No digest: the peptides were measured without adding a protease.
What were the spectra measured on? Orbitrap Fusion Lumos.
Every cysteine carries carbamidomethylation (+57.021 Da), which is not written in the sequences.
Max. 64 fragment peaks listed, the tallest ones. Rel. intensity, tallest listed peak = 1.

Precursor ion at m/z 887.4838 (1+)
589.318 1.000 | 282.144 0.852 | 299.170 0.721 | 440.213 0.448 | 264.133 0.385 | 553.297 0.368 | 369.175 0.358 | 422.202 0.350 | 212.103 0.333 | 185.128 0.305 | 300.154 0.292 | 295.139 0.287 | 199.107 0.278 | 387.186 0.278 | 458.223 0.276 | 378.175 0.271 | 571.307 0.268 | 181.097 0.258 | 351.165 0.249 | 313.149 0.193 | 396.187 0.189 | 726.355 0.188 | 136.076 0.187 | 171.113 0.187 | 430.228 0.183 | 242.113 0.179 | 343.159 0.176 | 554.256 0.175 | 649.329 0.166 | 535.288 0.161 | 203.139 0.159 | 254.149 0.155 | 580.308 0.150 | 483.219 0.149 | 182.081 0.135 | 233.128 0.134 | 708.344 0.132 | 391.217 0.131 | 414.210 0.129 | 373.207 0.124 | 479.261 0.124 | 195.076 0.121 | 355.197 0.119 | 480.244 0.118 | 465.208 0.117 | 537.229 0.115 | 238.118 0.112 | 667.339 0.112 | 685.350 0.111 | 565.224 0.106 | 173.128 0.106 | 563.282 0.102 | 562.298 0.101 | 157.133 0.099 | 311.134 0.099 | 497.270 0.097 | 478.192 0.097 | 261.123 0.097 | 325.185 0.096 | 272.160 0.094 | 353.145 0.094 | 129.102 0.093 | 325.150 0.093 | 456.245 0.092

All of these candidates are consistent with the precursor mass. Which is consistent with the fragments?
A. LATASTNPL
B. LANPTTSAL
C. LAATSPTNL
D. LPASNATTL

Pick B, LANPTTSAL.

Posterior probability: 0.99
Peak identities:
157.133 a2
185.128 b2
203.139 y2
272.160 y3-18
282.144 PTT-18 internal
295.139 NPT-18 internal
299.170 b3
300.154 PTT internal
313.149 NPT internal
373.207 y4-18
387.186 PTTS internal
391.217 y4
458.223 PTTSA internal
479.261 b5-18
480.244 b5-17
497.270 b5
571.307 y6-18
580.308 b6-18
589.318 y6
667.339 b7-18
685.350 b7